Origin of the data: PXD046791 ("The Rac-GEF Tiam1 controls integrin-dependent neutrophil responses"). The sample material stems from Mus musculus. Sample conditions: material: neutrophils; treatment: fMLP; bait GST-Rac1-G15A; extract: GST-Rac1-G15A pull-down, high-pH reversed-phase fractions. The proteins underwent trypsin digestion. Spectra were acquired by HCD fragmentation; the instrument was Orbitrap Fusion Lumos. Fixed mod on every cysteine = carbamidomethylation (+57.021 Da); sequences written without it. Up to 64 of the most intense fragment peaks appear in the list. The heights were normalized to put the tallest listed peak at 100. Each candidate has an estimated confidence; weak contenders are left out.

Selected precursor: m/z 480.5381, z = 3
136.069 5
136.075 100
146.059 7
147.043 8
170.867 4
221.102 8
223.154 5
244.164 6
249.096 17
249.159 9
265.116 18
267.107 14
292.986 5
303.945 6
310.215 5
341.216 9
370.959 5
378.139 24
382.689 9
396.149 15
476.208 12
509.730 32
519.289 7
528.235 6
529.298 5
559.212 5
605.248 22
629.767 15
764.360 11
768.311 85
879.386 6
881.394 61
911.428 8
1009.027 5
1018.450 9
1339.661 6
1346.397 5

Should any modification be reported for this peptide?
No, nothing to report.

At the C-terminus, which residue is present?
Glycine (G)

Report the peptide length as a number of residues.
Residues: 11.

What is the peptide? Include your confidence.
YEEHLYERDEG
Assignment confidence: secure, 99%

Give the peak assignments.
476.208 (y4), 605.248 (y5), 768.311 (y6), 881.394 (y7), 1018.450 (y8), 509.730 (y8++), 559.212 (b4), 629.767 (y10-H2O++), 265.116 (a2), 249.096 (int. EH-H2O), 267.107 (int. EH), 378.139 (int. EEH-H2O), 396.149 (int. EEH), 136.075 (immonium Y)

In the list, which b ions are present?
b4.

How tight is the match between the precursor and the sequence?
Theoretical m/z 480.5406; mass error -5.3 ppm.

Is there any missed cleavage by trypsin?
Missed cleavages: 1; C-terminal to R8.

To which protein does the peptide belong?
Glutathione S-transferase class-mu 26 kDa isozyme (P08515, Schistosoma japonicum), residues 28 to 38.